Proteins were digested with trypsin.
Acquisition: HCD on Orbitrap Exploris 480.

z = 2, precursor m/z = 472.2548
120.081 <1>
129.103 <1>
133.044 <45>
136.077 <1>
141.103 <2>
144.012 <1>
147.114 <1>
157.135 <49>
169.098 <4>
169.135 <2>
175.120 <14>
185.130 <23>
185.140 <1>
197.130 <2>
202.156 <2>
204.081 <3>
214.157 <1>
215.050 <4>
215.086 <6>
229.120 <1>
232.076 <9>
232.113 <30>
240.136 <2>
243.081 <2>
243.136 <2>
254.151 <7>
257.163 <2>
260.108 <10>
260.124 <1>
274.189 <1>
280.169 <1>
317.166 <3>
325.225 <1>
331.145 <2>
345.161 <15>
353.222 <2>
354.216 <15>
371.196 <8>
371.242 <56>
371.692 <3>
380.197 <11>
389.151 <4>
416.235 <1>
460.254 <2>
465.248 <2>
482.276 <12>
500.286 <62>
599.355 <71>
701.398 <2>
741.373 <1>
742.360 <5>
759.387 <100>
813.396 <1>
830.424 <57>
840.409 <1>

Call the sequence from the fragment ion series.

The 2+ precursor ion, m/z 472.2548, has neutral mass 942.495 Da.

In the y series, reading runs from the C-terminus and begins at water plus a proton (19.018):
y1 175.120: +156.102 = R
y2 274.189: +99.069 = V
y3 371.242: +97.053 = P
y4 500.286: +129.044 = E
y5 599.355: +99.069 = V
y6 759.387: +160.032 = C(+57.02)
y7 830.424: +71.037 = A
From the last y ion up to MH+: 113.08 = L/I

Here is the b series, read from the N-terminus and starting from a proton (1.007):
b2 185.130: +184.123 = perhaps A + L/I (order unknown)
b3 345.161: +160.031 = C(+57.02)

The peptide assignment is LAC[Carbamidomethyl]VEPVR, for which the calculated mass is 942.496 Da. The masses do not tell L from I, so that choice is not read from the ladders.

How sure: 0.99
Marked peaks: 133.044 is imm. C(cam), 157.135 is a2, 169.135 is internal PV-CO, 175.120 is y1, 185.130 is b2, 197.130 is internal PV, 204.081 is internal AC[Carbamidomethyl]-CO, 229.120 is internal VE, 232.076 is internal AC[Carbamidomethyl], 232.113 is internal C[Carbamidomethyl]V-CO, 257.163 is y2-NH3, 260.108 is internal C[Carbamidomethyl]V, 274.189 is y2, 317.166 is a3, 331.145 is internal AC[Carbamidomethyl]V, 345.161 is b3, 354.216 is y3-NH3, 371.196 is y6-H2O++, 371.242 is y3, 380.197 is y6++, 389.151 is internal C[Carbamidomethyl]VE, 482.276 is y4-H2O, 500.286 is y4, 599.355 is y5, 741.373 is y6-H2O, 742.360 is y6-NH3, 759.387 is y6, 813.396 is y7-NH3, 830.424 is y7